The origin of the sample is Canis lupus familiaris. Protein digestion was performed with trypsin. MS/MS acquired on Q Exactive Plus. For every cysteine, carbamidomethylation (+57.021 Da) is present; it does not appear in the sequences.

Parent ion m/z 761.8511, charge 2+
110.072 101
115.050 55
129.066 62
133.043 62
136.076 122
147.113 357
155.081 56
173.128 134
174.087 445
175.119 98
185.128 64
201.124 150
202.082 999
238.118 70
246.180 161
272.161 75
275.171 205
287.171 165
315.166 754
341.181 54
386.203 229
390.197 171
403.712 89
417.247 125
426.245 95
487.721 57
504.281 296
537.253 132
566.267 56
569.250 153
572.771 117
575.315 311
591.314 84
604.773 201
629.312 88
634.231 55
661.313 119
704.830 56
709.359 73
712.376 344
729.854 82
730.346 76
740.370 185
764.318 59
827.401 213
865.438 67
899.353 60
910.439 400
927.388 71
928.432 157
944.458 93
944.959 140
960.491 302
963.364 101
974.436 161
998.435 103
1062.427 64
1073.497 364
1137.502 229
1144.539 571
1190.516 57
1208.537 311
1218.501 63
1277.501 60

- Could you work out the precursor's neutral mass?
  1521.688 Da. Working: subtract the proton mass 1.00728 from the m/z, then multiply by 2.

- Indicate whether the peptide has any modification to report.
  Yes. Present: oxidation on M6.

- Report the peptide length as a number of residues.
  Number of residues: 14.

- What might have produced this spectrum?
  NSIAYM[Oxidation]DHASGNVK
Match probability: 99%

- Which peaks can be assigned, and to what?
  - 202.082: b(2)
- 315.166: b(3)
- 1144.539: y(11)-CH4SO
- 174.087: a(2)
- 910.439: y(9)-CH4SO
- 1073.497: y(10)-CH4SO
- 147.113: y(1)
- 712.376: y(7)
- 1208.537: y(11)
- 575.315: y(6)
- 504.281: y(5)
- 386.203: b(4)
- 1137.502: y(10)
- 827.401: y(8)
- 604.773: y(11)^2+
- 287.171: a(3)
- 246.180: y(2)
- 974.436: y(9)
- 569.250: y(10)^2+
- 201.124: internal SI
- 173.128: internal SI-CO
- 537.253: y(10)-CH4SO^2+
- 417.247: y(4)
- 136.076: imm. Y
- 661.313: y(12)^2+
- 572.771: y(11)-CH4SO^2+
- 110.072: imm. H
- 629.312: y(12)-CH4SO^2+
- 729.854: prec-CH4SO^2+
- 272.161: internal SIA
- 185.128: internal IA
- 487.721: y(9)^2+
- 1190.516: y(11)-H2O
- 704.830: y(13)^2+

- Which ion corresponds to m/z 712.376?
  The ion observed at m/z 712.376 is y(7). It represents the last 7 residues (HASGNVK), charge 1+.

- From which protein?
  Collagen type III alpha 1 chain (COL3A1, A0A8C0MYN9), residues 1373 to 1386.